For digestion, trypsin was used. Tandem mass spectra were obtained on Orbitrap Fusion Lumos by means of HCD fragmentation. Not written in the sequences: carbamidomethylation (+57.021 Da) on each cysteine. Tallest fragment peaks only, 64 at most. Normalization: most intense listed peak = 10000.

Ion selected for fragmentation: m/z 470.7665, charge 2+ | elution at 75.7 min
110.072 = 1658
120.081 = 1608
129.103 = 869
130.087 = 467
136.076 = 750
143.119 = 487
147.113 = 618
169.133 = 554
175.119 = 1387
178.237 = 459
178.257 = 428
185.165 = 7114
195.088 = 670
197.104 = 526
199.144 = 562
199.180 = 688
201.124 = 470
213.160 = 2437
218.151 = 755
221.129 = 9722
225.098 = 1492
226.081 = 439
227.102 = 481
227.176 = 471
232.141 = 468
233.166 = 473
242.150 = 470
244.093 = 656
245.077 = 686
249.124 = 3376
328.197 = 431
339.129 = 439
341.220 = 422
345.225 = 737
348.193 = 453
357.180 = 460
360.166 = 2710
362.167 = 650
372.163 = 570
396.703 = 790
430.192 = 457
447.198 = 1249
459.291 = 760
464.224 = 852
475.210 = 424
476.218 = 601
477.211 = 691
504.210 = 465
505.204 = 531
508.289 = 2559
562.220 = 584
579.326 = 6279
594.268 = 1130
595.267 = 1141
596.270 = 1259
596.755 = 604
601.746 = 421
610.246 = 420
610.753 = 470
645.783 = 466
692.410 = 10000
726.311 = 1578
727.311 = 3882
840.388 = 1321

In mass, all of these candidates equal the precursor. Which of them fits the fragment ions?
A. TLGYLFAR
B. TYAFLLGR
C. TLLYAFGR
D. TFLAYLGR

Candidate D: TFLAYLGR. b and y ions matched in the spectrum: 1 for A, 3 for B, 2 for C and 7 for D.

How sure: confident
Assignments: 120.081 = F immonium, 136.076 = Y immonium, 175.119 = y1, 221.129 = a2, 232.141 = y2, 249.124 = b2, 328.197 = y3-NH3, 345.225 = y3, 348.193 = internal LAY, 508.289 = y4, 579.326 = y5, 692.410 = y6